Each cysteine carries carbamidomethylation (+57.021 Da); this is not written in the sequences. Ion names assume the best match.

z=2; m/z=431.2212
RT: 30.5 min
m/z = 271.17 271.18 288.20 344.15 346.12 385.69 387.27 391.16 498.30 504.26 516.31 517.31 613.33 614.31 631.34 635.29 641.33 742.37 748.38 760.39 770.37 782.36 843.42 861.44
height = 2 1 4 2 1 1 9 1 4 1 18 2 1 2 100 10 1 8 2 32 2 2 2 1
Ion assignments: {"y(2)-NH3": 271.17, "y(2)": 288.20, "internal DEV": 344.15, "b(3)": 346.12, "y(3)": 387.27, "y(4)-H2O": 498.30, "y(4)": 516.31, "y(5)-H2O": 613.33, "y(5)-NH3": 614.31, "y(5)": 631.34, "y(6)-H2O": 742.37, "y(6)": 760.39}
Peptide matches:
1. TEDEVLR	99%
Mods: none
Theoretical neutral mass: 860.4240 Da
Precursor error: +4.5 ppm
Matched intensity: 87%
Cleavages seen: 5 of 6
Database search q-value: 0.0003
Neutral mass: 860.428 Da
Residues whose order the peaks leave open: L6-R7

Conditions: Peptides were produced with trypsin as the protease. Source instrument: timsTOF HT.